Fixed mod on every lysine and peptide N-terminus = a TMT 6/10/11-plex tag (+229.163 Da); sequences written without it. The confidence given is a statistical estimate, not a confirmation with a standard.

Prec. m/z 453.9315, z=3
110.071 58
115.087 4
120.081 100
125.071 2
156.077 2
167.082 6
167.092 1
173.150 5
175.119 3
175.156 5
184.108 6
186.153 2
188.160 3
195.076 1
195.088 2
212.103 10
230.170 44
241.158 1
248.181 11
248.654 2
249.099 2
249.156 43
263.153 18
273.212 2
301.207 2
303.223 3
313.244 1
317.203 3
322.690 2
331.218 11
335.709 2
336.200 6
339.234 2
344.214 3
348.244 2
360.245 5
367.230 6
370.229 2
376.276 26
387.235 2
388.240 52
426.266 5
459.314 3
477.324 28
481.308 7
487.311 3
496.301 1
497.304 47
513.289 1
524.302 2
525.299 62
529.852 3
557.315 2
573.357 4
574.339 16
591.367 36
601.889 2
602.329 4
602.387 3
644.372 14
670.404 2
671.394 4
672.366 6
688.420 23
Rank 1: TGHFPNTK
Reliability: secure
Modifications: only the fixed ones
Precursor mass error: +1.1 ppm
Bonds covered: 7 of 7
Protein match: Transmembrane protein 223 (TMEM223, A0PJW6)
Position in protein: 183-190
Species: Homo sapiens
Precursor neutral mass: 1358.773 Da
Ion assignments:
110.071 58 immonium H
115.087 4 none
120.081 100 immonium F
125.071 2 none
156.077 2 none
167.082 6 none
167.092 1 GH-CO internal
173.150 5 none
175.119 3 none
175.156 5 none
184.108 6 PN-CO internal
186.153 2 none
188.160 3 none
195.076 1 none
195.088 2 GH internal
212.103 10 PN internal
230.170 44 whole tag
241.158 1 none
248.181 11 none
248.654 2 none
249.099 2 none
249.156 43 none
263.153 18 b3^2
273.212 2 none
301.207 2 none
303.223 3 a1
313.244 1 none
317.203 3 none
322.690 2 none
331.218 11 b1
335.709 2 y4-H2O^2
336.200 6 y4-NH3^2
339.234 2 none
344.214 3 none
348.244 2 none
360.245 5 a2
367.230 6 none
370.229 2 b2-H2O
376.276 26 y1
387.235 2 none
388.240 52 b2
426.266 5 none
459.314 3 y2-H2O
477.324 28 y2
481.308 7 none
487.311 3 none
496.301 1 none
497.304 47 a3
513.289 1 none
524.302 2 none
525.299 62 b3
529.852 3 none
557.315 2 none
573.357 4 y3-H2O
574.339 16 y3-NH3
591.367 36 y3
601.889 2 none
602.329 4 none
602.387 3 none
644.372 14 a4
670.404 2 y4-H2O
671.394 4 y4-NH3
672.366 6 b4
688.420 23 y4

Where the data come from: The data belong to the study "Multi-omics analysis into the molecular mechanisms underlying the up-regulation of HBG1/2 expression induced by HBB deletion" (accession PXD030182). Species of origin: Homo sapiens. The sample: strain: HUDEP2; material: cells; mixed conditions: wild type and HBB knockout. Enzyme used for proteolysis: trypsin. Run on LTQ Orbitrap, fragmented with HCD.